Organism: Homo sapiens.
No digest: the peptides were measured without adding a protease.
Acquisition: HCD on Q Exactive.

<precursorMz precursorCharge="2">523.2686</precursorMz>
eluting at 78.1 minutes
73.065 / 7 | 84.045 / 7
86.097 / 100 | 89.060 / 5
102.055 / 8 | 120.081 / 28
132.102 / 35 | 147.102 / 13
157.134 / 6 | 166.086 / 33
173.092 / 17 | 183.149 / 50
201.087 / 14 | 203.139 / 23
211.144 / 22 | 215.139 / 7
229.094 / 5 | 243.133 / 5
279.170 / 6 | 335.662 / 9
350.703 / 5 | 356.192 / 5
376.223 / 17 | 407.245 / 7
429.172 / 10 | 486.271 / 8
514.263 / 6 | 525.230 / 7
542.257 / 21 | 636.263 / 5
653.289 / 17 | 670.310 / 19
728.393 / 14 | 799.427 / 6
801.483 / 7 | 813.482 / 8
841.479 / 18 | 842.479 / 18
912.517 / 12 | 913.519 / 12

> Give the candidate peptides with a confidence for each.
AENNIQPIF
Estimated probability: 99%

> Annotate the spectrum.
84.045,E-H2O immonium
86.097,L/I immonium
102.055,E immonium
120.081,F immonium
166.086,y1
173.092,a2
183.149,PI-CO internal
201.087,b2
211.144,PI internal
229.094,NN internal
279.170,y2
356.192,NIQ internal
376.223,y3
429.172,b4
486.271,y4-H2O
514.263,prec-H2O^2
525.230,b5-NH3
542.257,b5
653.289,b6-NH3
670.310,b6

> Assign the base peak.
Assignment for m/z 86.097: L/I immonium, i.e. the immonium ion of leucine or isoleucine.